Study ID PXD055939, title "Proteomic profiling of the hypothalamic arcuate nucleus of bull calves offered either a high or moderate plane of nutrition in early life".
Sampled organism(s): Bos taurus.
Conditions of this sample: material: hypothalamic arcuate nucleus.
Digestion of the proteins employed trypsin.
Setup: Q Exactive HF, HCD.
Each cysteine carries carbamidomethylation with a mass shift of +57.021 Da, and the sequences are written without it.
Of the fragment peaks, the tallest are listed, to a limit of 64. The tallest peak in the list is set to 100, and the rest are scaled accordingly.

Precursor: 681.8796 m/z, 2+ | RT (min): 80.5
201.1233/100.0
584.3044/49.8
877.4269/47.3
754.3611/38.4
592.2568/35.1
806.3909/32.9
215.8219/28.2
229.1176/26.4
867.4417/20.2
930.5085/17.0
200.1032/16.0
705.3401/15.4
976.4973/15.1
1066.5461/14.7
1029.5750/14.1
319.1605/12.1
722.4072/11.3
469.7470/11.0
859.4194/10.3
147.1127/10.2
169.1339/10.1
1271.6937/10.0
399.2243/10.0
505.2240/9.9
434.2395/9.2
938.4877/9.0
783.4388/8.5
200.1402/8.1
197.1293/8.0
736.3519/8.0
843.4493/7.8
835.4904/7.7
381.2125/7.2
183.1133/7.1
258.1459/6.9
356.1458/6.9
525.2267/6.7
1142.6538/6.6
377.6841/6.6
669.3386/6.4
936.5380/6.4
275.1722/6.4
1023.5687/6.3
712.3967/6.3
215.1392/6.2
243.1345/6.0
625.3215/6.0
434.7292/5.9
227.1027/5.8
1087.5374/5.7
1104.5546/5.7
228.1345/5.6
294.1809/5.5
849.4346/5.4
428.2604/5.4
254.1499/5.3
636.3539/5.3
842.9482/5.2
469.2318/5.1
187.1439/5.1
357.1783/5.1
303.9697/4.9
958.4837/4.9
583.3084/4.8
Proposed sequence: EPLSTIGLIYEK
Reliability: 0.90
PTMs: none
Matched intensity: 7%
Bond coverage: 6 of 11
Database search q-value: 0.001
Species: Bos taurus
Precursor neutral mass: 1361.745 Da
Order not shown by the fragments: E1-P2, G7-E11
Labelled peaks: {"147.1127": "y1", "722.4072": "y6", "835.4904": "y7", "936.5380": "y8", "1023.5687": "y9", "227.1027": "b2", "258.1459": "y2-H2O"}
Looks chimeric with: DLEGENIEIVFAKPPDQK [z=3] - b2 229.1176, y2 275.1722, y5 584.3044, y6 712.3967, y7 783.4388, y8 930.5085, y9 1029.5750, y10 1142.6538, y11 1271.6937